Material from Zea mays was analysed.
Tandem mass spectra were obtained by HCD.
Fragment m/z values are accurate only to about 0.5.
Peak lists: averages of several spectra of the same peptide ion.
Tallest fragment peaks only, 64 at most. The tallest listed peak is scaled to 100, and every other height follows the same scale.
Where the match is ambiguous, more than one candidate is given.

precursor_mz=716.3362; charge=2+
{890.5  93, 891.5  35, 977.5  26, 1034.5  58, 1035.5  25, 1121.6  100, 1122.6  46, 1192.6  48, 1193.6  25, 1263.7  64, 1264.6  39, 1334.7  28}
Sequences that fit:
1. PAAASGSPWYGPDR (0.99)
Theoretical neutral mass: 1430.6579 Da | Share of listed intensity explained: 100% | Bond coverage: 7 of 13 | Protein match: Chlorophyll a-b binding protein, chloroplastic (P06671) | Residues: 41-54 | Taxon: Zea mays | Order taken from the database: P8-R14
Ion assignments: 890.5 = y7 | 977.5 = y8 | 1034.5 = y9 | 1121.6 = y10 | 1192.6 = y11 | 1263.7 = y12 | 1334.7 = y13 | 891.5 = y7 13C | 1035.5 = y9 13C | 1122.6 = y10 13C | 1193.6 = y11 13C | 1264.6 = y12 13C